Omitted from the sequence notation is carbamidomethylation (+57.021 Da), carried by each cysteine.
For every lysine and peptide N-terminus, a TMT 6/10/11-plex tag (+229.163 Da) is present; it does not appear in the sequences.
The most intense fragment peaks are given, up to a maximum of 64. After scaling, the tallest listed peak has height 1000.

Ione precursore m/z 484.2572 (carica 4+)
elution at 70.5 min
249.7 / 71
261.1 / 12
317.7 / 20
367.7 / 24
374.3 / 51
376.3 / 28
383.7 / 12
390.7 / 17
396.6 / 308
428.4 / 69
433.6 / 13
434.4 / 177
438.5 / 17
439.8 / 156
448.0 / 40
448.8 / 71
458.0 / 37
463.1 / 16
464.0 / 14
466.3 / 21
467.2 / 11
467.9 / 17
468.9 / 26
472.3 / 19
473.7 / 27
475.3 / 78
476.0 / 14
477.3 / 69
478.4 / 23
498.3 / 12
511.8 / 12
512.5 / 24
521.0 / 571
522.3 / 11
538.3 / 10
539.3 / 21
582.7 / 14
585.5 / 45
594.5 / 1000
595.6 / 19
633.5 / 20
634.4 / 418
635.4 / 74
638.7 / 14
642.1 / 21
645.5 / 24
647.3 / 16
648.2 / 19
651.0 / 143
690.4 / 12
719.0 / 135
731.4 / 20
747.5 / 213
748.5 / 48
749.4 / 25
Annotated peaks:
y10^3+ 396.6
y8^2+ 477.3
y9^2+ 521.0
y10^2+ 594.5
b4 634.4
b4 iso1 635.4
y11^2+ 651.0
b11^2+ 719.0
b5 747.5
b5 iso1 748.5
Proposed peptide: YAGLLFSSRPDAHDR, firm
Calculated mass: 1933.0009 Da; Precursor mass error: -0.6 ppm; Species: Homo sapiens; Order not fixed by the main ion series: Y1-L4, S8-D11, A12-R15

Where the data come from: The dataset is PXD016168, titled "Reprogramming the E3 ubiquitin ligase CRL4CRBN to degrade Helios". In terms of species, the sample is from Homo sapiens. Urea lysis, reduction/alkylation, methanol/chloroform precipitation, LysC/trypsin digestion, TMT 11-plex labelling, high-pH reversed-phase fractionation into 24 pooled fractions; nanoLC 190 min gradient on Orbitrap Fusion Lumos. The sample: run type: fraction series; strain: Jurkat; material: cells; health: T-cell acute lymphoblastic leukemia cell line; time: 4 hours; tmt channels: vehicle (DMSO) x3, ALV1 1 µM, ALV2 1 µM; fraction: 22. The digestion used trypsin. The instrument was Orbitrap Fusion Lumos, and the fragmentation method was CID. The fragment scans are low resolution (about ±0.5 m/z).